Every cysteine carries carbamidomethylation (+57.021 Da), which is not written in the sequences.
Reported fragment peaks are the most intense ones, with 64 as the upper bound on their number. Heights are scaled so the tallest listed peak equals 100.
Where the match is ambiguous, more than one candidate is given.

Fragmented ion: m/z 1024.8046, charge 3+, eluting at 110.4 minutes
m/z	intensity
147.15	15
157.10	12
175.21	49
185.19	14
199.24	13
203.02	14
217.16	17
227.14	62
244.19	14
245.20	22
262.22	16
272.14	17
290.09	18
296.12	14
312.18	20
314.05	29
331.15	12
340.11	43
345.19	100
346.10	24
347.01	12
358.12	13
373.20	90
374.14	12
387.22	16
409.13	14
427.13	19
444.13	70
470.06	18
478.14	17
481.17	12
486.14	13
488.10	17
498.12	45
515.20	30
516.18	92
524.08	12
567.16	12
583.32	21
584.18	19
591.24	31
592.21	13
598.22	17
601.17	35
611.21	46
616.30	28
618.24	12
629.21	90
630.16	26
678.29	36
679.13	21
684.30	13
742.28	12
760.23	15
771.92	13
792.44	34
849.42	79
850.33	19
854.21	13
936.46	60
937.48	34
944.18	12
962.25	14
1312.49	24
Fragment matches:
- y1, 175.21
- y3, 345.19
- y4, 444.13
- y5, 591.24
- y5 2+, 296.12
- y6, 678.29
- y7, 792.44
- y8, 849.42
- y9, 936.46
- y13, 1312.49
- y15 2+, 742.28
- b2, 203.02
- b3, 290.09
- b4, 387.22
- b5, 516.18
- b6, 629.21
- y1-H2O, 157.10
- b3-H2O, 272.14
- b5-H2O, 498.12
- b6-H2O, 611.21
- y5 iso1, 592.21
- b6 iso1, 630.16
- y8 iso1, 850.33
- y9 iso1, 937.48
Call: SDSPEIPFQAATGSSDGLDSSSSGNSFVGLR
How sure: 0.99
Mods: none
Calculated mass: 3071.3956 Da
Matched intensity: 54%
Backbone bonds with an ion: 15 of 30
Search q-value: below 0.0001
Residues whose order the peaks leave open: S1-D2, P7-D16, G17-L18, D19-S22, G29-L30

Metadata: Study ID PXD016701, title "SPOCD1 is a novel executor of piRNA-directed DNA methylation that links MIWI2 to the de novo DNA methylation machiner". Species of origin: Mus musculus. Conditions of this sample: material: foetal testis; time: embryonic day 16.5; genotype: wild type; treatment: benzonase; extract: anti-HA immunoprecipitation. Protease used: trypsin. Instrument used: Orbitrap Fusion Lumos. Fragmentation used: HCD. Fragment tolerance: 0.5 m/z.